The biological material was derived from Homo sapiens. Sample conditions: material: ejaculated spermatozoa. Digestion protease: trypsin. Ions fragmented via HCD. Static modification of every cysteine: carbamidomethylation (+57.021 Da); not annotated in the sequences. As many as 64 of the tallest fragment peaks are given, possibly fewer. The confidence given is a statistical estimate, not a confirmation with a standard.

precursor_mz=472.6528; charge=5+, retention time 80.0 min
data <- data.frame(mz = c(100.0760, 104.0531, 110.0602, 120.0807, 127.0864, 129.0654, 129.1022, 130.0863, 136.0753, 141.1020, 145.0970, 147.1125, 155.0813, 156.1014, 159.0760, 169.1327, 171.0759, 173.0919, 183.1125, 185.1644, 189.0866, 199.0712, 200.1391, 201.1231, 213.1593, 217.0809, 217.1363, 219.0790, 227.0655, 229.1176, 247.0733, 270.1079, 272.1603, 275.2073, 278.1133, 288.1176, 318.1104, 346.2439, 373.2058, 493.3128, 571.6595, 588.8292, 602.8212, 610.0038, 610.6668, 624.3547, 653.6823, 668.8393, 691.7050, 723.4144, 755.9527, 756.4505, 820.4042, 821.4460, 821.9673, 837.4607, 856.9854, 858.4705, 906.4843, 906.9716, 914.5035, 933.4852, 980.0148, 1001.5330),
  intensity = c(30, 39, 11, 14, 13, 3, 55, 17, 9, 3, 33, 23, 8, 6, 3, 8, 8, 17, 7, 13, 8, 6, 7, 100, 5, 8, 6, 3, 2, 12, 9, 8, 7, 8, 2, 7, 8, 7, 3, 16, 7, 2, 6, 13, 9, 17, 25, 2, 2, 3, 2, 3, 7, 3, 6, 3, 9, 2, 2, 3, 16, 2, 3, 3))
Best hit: ATDIMDAMLRKLYNVMFAKK (prob. 99%)
Modified residues: none
Error: +0.6 ppm
Backbone bonds with an ion: 13 of 19
Source protein: A-kinase anchor protein 3 (AKAP3, O75969)
Position in protein: 370-389
Species: Homo sapiens
Neutral mass: 2358.228 Da
Residues whose order the peaks leave open: A1-T2, A7-M8, L9-Y13
Identified fragments: 201.12: int DI-CO, 129.10: y1-H2O, 104.05: imm(M), 145.10: a2, 653.68: y16+++, 147.11: y1, 173.09: b2, 130.09: y1-NH3, 624.35: y5, 914.50: y15++, 493.31: y4, 120.08: imm(F), 610.00: y15+++, 229.12: int DI, 856.99: y14++, 247.07: int MD, 136.08: imm(Y), 155.08: b2-H2O, 217.08: int TD, 318.11: int MDA, 270.11: b3-H2O, 189.09: int TD-CO, 275.21: y2, 346.24: y3, 200.14: int AK, 571.66: y14+++, 288.12: b3, 199.07: int TD-H2O, 723.41: y6, 837.46: y7, 980.01: y16++, 756.45: y12++ isotope, 219.08: int MD-CO, 755.95: y12++, 278.11: int YN